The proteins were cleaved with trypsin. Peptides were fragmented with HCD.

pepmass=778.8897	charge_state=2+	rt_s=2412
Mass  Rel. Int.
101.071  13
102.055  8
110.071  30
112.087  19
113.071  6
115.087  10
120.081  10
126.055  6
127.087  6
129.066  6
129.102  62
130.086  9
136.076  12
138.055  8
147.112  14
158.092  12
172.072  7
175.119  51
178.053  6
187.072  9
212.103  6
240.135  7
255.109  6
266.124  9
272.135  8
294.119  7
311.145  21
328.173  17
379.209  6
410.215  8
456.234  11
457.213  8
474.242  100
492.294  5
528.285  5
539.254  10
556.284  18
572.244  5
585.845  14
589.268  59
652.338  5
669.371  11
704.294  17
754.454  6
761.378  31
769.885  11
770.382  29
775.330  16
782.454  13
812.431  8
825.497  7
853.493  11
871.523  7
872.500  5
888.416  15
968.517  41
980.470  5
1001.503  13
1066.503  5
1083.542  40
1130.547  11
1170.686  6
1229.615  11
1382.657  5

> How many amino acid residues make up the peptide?
Residues: 14.

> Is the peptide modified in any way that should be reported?
Yes, it carries deamidation on N9.

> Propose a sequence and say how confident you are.
NGRVEIIAN[+0.9840]DQGNR
Confidence: 99%
Lower-ranked matches: none close

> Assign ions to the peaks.
101.071 [Q immonium]; 102.055 [E immonium]; 112.087 [R-17 immonium]; 158.092 [y(1)-17]; 172.072 [b(2)]; 175.119 [y(1)]; 187.072 [internal AN[+0.9840]]; 272.135 [y(2)-17]; 311.145 [b(3)-17]; 328.173 [b(3)]; 410.215 [b(4)-17]; 456.234 [y(4)-18]; 457.213 [y(4)-17]; 474.242 [y(4)]; 528.285 [a(5)]; 539.254 [b(5)-17]; 556.284 [b(5)]; 572.244 [y(5)-17]; 589.268 [y(5)]; 652.338 [b(6)-17]; 669.371 [b(6)]; 704.294 [y(6)]; 754.454 [a(7)]; 769.885 [p-18^2]; 770.382 [p-17^2]; 775.330 [y(7)]; 782.454 [b(7)]; 825.497 [a(8)]; 853.493 [b(8)]; 888.416 [y(8)]; 968.517 [b(9)]; 1001.503 [y(9)]; 1083.542 [b(10)]; 1130.547 [y(10)]; 1229.615 [y(11)]; 1382.657 [b(13)]

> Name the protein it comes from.
Endoplasmic reticulum chaperone BiP (HSPA5, P11021), residues 47 to 60.

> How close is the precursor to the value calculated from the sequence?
-3.5 ppm, based on a calculated m/z of 778.8924.

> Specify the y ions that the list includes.
y1, y4, y5, y6, y7, y8, y9, y10 and y11.